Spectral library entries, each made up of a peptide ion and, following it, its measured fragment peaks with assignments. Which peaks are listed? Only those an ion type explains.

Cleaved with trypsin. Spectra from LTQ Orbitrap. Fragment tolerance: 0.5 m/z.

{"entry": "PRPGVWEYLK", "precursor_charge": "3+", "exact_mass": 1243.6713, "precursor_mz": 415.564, "x": [254.24,347.31,369.69,423.36,496.63,507.31,508.42,552.40,553.51,738.42,739.54], "relInt": [999,419,750,282,681,809,178,541,251,495,171], "label": ["b2 or b5^2","b6^2","y5^2","y3","y8^2","b5","b5+i","y4","y4+i","y5","y5+i"]}
Certainty: 95%

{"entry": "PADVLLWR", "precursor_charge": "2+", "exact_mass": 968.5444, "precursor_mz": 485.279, "x": [141.09,168.98,175.14,284.17,355.35,361.21,383.35,474.49,475.36,476.23,478.38,496.33,497.34,587.51,588.60,591.39,609.49,686.55,687.56,795.58,801.52,802.58,872.66,873.71], "relInt": [41,141,49,307,239,375,371,485,95,378,114,178,34,841,137,36,200,277,58,34,999,247,272,59], "label": ["a2","b2","y1","b3","a4","y2","b4","y3","y3+i","precursor-H2O^2","b5-H2O","b5","b5+i","y4","y4+i","b6-H2O","b6","y5","y5+i","b7","y6","y6+i","y7","y7+i"]}
Certainty: 95%

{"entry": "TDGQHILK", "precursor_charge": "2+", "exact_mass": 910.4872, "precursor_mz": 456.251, "x": [147.10,217.09,242.25,260.27,348.27,402.27,447.16,510.39,521.30,539.33,634.34,652.29,653.38,677.48,695.49,696.53,765.37,766.37], "relInt": [49,92,24,93,500,24,999,64,23,44,48,117,30,39,389,102,196,82], "label": ["y1","b2","y2-H2O","y2","y6^2","b4","precursor-H2O^2","y4","b5-H2O","b5","b6-H2O","b6","b6+i","y6-H2O","y6","y6+i","b7","b7+i"]}
Certainty: 99%

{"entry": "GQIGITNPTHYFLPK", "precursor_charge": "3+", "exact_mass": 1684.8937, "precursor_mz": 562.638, "x": [169.12,186.09,299.18,469.36,559.00,609.70,666.20,694.41,751.26], "relInt": [27,104,112,50,21,266,110,817,999], "label": ["b2-NH3","b2","b3","b5","y9^2","y10^2","y11^2","y12^2","y13^2"]}
Certainty: 99%

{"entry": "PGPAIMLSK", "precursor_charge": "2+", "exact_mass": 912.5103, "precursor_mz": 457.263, "x": [155.02,323.29,347.24,380.50,436.18,437.24,448.46,478.48,567.30,591.31,592.38,680.44,759.51,760.62,767.53,816.46,817.49], "relInt": [75,96,50,999,222,82,964,118,60,92,47,74,537,227,50,266,117], "label": ["b2","b4","y3","y7^2","b5","b5+i","precursor-H2O^2","y4","b6","y5","y5+i","b7","y7","y7+i","b8","y8","y8+i"]}
Certainty: 99%